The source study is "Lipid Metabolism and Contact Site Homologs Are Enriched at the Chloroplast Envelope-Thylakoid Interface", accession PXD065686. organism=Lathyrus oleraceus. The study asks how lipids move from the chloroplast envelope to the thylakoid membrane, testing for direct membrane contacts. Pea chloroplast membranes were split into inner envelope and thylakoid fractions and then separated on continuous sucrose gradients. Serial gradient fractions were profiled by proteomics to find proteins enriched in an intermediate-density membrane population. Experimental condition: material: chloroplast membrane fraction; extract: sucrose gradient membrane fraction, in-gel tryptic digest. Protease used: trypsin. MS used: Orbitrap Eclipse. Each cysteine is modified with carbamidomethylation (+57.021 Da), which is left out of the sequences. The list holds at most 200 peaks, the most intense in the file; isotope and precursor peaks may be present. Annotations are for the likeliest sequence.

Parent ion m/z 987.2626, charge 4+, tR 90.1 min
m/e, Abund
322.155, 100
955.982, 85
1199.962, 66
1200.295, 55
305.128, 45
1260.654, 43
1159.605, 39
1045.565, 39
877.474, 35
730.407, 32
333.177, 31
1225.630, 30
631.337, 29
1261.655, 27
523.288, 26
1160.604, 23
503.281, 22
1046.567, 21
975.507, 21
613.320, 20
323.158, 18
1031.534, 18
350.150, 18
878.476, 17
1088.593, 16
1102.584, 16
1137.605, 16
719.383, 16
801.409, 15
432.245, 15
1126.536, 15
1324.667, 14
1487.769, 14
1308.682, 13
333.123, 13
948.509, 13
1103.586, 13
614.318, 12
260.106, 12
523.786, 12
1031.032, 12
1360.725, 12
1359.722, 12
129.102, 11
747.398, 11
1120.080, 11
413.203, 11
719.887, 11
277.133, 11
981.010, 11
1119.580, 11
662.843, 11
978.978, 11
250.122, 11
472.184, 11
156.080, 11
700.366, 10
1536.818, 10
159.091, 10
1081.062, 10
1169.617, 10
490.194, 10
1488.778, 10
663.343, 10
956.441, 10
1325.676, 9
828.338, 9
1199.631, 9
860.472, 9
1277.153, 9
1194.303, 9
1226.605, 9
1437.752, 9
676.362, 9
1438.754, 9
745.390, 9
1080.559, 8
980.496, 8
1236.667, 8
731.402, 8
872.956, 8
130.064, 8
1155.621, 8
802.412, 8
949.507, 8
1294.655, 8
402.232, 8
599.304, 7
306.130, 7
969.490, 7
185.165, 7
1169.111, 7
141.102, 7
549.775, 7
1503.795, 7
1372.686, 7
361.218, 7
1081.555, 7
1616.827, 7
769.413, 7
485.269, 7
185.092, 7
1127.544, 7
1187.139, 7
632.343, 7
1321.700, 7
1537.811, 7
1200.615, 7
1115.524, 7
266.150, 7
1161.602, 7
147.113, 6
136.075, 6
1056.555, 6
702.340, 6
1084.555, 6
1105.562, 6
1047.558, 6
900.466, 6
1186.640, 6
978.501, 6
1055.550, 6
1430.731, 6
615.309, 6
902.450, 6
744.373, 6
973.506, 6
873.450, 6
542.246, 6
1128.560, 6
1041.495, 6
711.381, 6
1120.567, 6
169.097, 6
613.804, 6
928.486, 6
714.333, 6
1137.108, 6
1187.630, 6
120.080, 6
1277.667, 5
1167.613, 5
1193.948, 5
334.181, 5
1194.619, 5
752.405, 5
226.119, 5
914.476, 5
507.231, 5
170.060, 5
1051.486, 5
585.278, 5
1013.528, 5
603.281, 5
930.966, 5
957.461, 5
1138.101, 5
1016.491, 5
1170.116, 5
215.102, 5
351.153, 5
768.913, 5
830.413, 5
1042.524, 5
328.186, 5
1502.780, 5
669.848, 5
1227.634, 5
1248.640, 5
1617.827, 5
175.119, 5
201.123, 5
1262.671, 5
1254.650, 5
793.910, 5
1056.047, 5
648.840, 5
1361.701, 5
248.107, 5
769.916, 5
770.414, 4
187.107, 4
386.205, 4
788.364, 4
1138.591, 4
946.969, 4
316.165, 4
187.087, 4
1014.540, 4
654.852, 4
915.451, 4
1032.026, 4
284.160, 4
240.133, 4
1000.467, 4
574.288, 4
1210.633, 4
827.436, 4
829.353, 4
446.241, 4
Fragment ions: y1+ +K 147.113, y3+ +GE 333.177, y4+ +V 432.245, y5+ +A 503.281, y6+ +Q 631.337, y7+ +V 730.407, y8+ +F 877.474, y9+ +A 948.509, y10+ +P 1045.565, y10++ 523.288, y11+ +G 1102.584, y12+ +G 1159.605, y13+ +T 1260.654, y14+ +V 1359.722, y16+ +GA 1487.769, y17+ +E 1616.827, y18++ +K 872.956, y20++ +SQ 980.496, y21++ +T 1031.032, y22++ +V 1080.559, y23++ +L 1137.108, y24++ +V 1186.640, y36+++ 1199.631, b2+ +WY 350.150, y1-H2O+ 129.102, y5-H2O+ 485.269, y6-H2O+ 613.320, y19-NH3++ 928.486, a2+ 322.155, PA-CO internal 141.102, PA internal 169.097, PS internal 185.092, SV internal 187.107, VT internal 201.123, GPA internal 226.119, PSV-H2O internal 266.150, PSV internal 284.160, PAF internal 316.165, QKE internal 386.205, PSVE internal 413.203, AFVQ internal 446.241, PSVEE internal 542.246, imm F 120.080, imm Y 136.075, imm W 159.091, a2+ iso1 323.158, y3+ iso1 334.181, b2+ iso1 351.153, y10++ iso1 523.786, y6-H2O+ iso1 614.318, y6+ iso1 632.343, y18++ iso1 873.450, y8+ iso1 878.476, y9+ iso1 949.507, y21++ iso1 1031.534, y10+ iso1 1046.567, y22++ iso1 1081.062, y22++ iso2 1081.555, y11+ iso1 1103.586, y12+ iso1 1160.604, y12+ iso2 1161.602, y24++ iso1 1187.139, y13+ iso1 1261.655, y14+ iso1 1360.725, y16+ iso1 1488.778, y17+ iso1 1617.827
Possible identities:
- WYPSVEEGNDKGIVVLVTSQKEGAVTGGPAFVQAVGEK (confidence 99%)
PTMs: none | Calculated monoisotopic mass: 3945.0160 Da | Mass error: +1.3 ppm | Intensity explained: 44% | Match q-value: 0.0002 | From protein: TPM domain-containing protein (KIW84_064017, A0A9D4WBK9)